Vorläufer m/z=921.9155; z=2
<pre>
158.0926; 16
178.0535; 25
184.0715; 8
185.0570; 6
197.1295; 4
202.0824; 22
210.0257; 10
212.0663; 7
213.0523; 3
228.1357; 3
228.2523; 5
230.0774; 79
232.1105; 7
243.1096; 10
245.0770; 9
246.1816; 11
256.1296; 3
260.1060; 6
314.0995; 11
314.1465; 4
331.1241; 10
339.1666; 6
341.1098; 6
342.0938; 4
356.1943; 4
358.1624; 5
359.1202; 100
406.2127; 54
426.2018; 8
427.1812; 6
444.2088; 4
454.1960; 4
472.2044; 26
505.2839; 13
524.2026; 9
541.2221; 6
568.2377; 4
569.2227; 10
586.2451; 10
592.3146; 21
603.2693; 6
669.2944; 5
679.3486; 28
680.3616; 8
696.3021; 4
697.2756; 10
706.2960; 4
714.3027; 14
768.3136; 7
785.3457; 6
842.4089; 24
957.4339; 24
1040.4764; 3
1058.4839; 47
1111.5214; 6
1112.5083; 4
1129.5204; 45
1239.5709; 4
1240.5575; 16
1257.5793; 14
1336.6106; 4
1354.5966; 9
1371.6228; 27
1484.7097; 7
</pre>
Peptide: GD(+57.02)ELNQATDYSSVC(+57.02)VK 45%; alternatively (+57.02)-GDELNQATDYSSVC(+57.02)VK 15%
The fragments leave the site open.
Neutral mass: 1841.816 Da
Fragment annotation for the first candidate:
<pre>
158.0926; 16 n/a
178.0535; 25 n/a
184.0715; 8 n/a
185.0570; 6 n/a
197.1295; 4 n/a
202.0824; 22 a2
210.0257; 10 n/a
212.0663; 7 b2-H2O
213.0523; 3 n/a
228.1357; 3 int. LN
228.2523; 5 n/a
230.0774; 79 b2
232.1105; 7 int. VC(+57.02)-CO
243.1096; 10 int. NQ
245.0770; 9 n/a
246.1816; 11 y2
256.1296; 3 n/a
260.1060; 6 int. VC(+57.02)
314.0995; 11 n/a
314.1465; 4 int. NQA
331.1241; 10 a3
339.1666; 6 n/a
341.1098; 6 b3-H2O
342.0938; 4 n/a
356.1943; 4 int. LNQ
358.1624; 5 n/a
359.1202; 100 b3
406.2127; 54 y3
426.2018; 8 n/a
427.1812; 6 n/a
444.2088; 4 a4
454.1960; 4 b4-H2O
472.2044; 26 b4
505.2839; 13 y4
524.2026; 9 n/a
541.2221; 6 n/a
568.2377; 4 b5-H2O
569.2227; 10 b5-NH3
586.2451; 10 b5
592.3146; 21 y5
603.2693; 6 n/a
669.2944; 5 n/a
679.3486; 28 y6
680.3616; 8 n/a
696.3021; 4 b6-H2O
697.2756; 10 b6-NH3
706.2960; 4 n/a
714.3027; 14 b6
768.3136; 7 b7-NH3
785.3457; 6 b7
842.4089; 24 y7
957.4339; 24 y8
1040.4764; 3 y9-H2O
1058.4839; 47 y9
1111.5214; 6 n/a
1112.5083; 4 n/a
1129.5204; 45 y10
1239.5709; 4 y11-H2O
1240.5575; 16 y11-NH3
1257.5793; 14 y11
1336.6106; 4 n/a
1354.5966; 9 y12-NH3
1371.6228; 27 y12
1484.7097; 7 y13
</pre>

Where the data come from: Source species: Temnothorax nylanderi. The proteins were cleaved with trypsin. Fragmentation was carried out by HCD, with Q Exactive HF as the instrument.